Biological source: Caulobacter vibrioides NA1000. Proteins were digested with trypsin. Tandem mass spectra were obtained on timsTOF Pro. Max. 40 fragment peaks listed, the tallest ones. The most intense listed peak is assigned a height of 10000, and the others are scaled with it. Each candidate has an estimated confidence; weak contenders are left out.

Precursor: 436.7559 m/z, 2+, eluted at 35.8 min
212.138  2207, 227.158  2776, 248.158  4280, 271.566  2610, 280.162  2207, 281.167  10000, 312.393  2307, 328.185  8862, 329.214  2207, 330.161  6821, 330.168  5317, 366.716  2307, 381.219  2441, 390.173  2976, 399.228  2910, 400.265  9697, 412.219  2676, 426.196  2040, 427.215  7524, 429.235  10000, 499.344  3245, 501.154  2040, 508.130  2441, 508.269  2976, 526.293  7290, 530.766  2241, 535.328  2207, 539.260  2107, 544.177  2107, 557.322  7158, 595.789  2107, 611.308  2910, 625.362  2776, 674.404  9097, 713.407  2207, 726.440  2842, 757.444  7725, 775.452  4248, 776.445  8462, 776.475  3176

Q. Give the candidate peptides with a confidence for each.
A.
1) PTVEVVTK (confidence 98%)

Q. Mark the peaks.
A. 248.158 y2, 280.162 b3-H2O, 328.185 internal-VEV, 329.214 y3-H2O, 427.215 b4, 429.235 internal-TVEV, 508.269 b5-H2O, 526.293 b5, 557.322 y5-H2O, 625.362 b6, 674.404 y6, 757.444 y7-H2O, 775.452 y7

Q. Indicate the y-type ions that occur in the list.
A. y2, y6 and y7.

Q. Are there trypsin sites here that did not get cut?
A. Missed sites: 0.